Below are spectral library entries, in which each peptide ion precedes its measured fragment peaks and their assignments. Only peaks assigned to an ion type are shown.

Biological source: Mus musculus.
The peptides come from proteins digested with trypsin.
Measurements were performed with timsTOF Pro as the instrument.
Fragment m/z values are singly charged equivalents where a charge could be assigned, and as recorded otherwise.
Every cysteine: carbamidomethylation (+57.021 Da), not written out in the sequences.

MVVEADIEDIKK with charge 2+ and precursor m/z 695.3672
330.190[38.92] "b(3)"
388.288[30.54] "y(3)"
429.195[21.39] "int(EADI)"
486.294[6.52] "y(4)-NH3"
627.270[13.34] "b(6)-H2O"
632.355[25.20] "y(5)"
745.444[59.62] "y(6)"
843.446[19.85] "y(7)-NH3"
913.501[17.94] "y(8)-H2O"
931.503[100.00] "y(8)"
1042.530[8.39] "y(9)-H2O"
1141.625[15.65] "y(10)-H2O"
1159.618[70.41] "y(10)"
1258.713[15.27] "y(11)"
Confidence: 0.99

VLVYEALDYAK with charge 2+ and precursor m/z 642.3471
201.086[5.51] "int(EA)"
213.158[16.43] "b(2)"
218.146[6.89] "y(2)"
229.119[4.23] "int(LD)"
314.171[4.39] "int(EAL)"
381.212[25.17] "y(3)"
392.181[24.18] "int(VYE)"
463.216[22.27] "int(VYEA)"
477.232[5.82] "int(YEAL)"
496.241[32.74] "y(4)"
505.267[2.82] "int(LVYE)"
604.333[5.02] "b(5)"
609.323[36.40] "y(5)"
662.349[3.28] "y(6)-H2O"
680.359[64.79] "y(6)"
791.391[17.76] "y(7)-H2O"
809.404[97.75] "y(7)"
954.447[3.94] "y(8)-H2O"
972.467[100.00] "y(8)"
1053.522[3.17] "y(9)-H2O"
1071.536[82.52] "y(9)"
1184.629[3.13] "y(10)"
Confidence: 0.99

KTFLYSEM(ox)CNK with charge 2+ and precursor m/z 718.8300
349.220[4.51] "a(3)"
421.180[5.26] "y(3)"
490.303[4.51] "b(4)"
504.225[2.55] "y(4)-CH4SO"
568.224[7.40] "y(4)"
653.353[4.94] "b(5)"
784.289[9.05] "y(6)"
869.455[4.97] "b(7)"
883.360[6.35] "y(7)-CH4SO"
947.363[25.32] "y(7)"
998.453[3.29] "b(8)-H2O"
1016.484[2.93] "b(8)"
1060.447[10.86] "y(8)"
1207.506[4.54] "y(9)"
1244.569[3.03] "y(10)-CH4SO"
1290.536[1.32] "b(10)"
1436.660[100.00] "parent"
Confidence: 0.99

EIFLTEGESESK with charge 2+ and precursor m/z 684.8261
234.147[3.03] "y(2)"
243.136[6.29] "b(2)"
288.118[2.38] "int(TEG)"
344.185[4.42] "int(LTE)"
372.192[3.64] "b(3)-H2O"
390.200[14.74] "b(3)"
424.681[4.73] "y(8)-H2O^2"
450.221[5.68] "y(4)"
503.289[6.46] "b(4)"
563.771[4.60] "y(10)^2"
636.281[35.16] "y(6)"
676.319[4.29] "parent-NH3^2"
747.320[4.60] "y(7)-H2O"
765.328[53.46] "y(7)"
848.355[5.21] "y(8)-H2O"
866.370[100.00] "y(8)"
962.422[2.95] "y(9)-NH3"
979.454[22.88] "y(9)"
1108.531[1.73] "y(10)-H2O"
1126.520[64.64] "y(10)"
Confidence: 0.99

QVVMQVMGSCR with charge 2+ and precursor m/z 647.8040
327.202[12.85] "b(3)"
422.179[11.99] "y(3)"
569.280[16.27] "b(5)-NH3"
668.345[17.02] "b(6)-NH3"
709.311[66.06] "y(6)"
837.372[54.20] "y(7)"
968.416[54.00] "y(8)"
1067.482[100.00] "y(9)"
Confidence: 0.99